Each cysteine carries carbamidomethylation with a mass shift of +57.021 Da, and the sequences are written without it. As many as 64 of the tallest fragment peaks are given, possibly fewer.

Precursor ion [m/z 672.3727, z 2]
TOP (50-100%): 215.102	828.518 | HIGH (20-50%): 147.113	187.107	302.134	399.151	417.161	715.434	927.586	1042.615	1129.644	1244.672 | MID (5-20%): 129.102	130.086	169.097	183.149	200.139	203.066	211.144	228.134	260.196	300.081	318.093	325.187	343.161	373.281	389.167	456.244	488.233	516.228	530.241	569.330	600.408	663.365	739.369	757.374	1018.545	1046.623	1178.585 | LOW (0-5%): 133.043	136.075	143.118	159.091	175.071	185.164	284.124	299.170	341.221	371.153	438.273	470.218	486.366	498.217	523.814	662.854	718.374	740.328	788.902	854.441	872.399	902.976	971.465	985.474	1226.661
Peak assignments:
y1+: 147.113
y2+: 260.196
y3+: 373.281
y4+: 486.366
y5+: 600.408
y6+: 715.434
y7+: 828.518
y8+: 927.586
y9+: 1042.615
y10+: 1129.644
y11+: 1244.672
b2+: 215.102
b3+: 302.134
b4+: 417.161
b5+: 516.228
b9+: 971.465
y1-H2O+: 129.102
y1-NH3+: 130.086
y11-H2O+: 1226.661
b3-H2O+: 284.124
b4-H2O+: 399.151
b5-H2O+: 498.217
a2+: 187.107
a4+: 389.167
a5+: 488.233
p-H2O++: 663.365
internal DS-CO: 175.071
internal NL-CO: 200.139
internal DS: 203.066
internal NL: 228.134
internal DSD-H2O: 300.081
internal DSD: 318.093
internal IDN: 343.161
internal IDNL: 456.244
ID: VDSDVIDNLIIK
Certainty: 99%
PTMs: none
Formula: C59H102N14O21
Share of listed intensity explained: 80%
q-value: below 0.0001
Measured neutral mass: 1342.731 Da

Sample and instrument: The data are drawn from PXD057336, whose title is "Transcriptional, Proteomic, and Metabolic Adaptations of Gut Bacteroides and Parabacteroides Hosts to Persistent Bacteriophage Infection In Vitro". Protein cleavage by trypsin. Recorded with HCD fragmentation (instrument: Orbitrap Exploris 480).